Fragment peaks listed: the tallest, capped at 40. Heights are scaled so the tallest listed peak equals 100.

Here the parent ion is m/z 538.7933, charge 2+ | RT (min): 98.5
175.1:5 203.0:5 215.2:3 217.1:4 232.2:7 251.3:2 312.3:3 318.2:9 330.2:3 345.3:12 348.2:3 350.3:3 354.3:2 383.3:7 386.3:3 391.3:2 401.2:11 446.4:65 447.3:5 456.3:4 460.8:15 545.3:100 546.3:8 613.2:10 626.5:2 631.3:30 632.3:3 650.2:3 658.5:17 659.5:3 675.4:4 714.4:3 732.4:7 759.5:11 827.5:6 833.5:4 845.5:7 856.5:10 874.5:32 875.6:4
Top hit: AMDTLVTLGR
Estimated confidence: 0.99
Chemical formula: C45H81N13O15S
Calculated monoisotopic mass: 1075.5696 Da
Ions assigned: b2 at 203.0; y2-NH3 at 215.2; y2 at 232.2; b3 at 318.2; y3 at 345.3; a4 at 391.3; b4-H2O at 401.2; y4 at 446.4; y4 iso1 at 447.3; y5 at 545.3; y5 iso1 at 546.3; b6-H2O at 613.2; b6 at 631.3; b6 iso1 at 632.3; y6 at 658.5; y6 iso1 at 659.5; b7-H2O at 714.4; b7 at 732.4; y7 at 759.5; b8-H2O at 827.5; b8 at 845.5; y8-H2O at 856.5; y8 at 874.5; y8 iso1 at 875.6

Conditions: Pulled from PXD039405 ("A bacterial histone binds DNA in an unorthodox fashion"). Experimental condition: organism: Bdellovibrio bacteriovorus; material: cells; extract: sucrose gradient top fraction (soluble cytosolic proteins); method: LTQ Orbitrap Velos, CID, 120 min stepped gradient. Proteins were digested with trypsin. Peptides were fragmented with CID. Expect fragment mass errors of up to 0.5 m/z.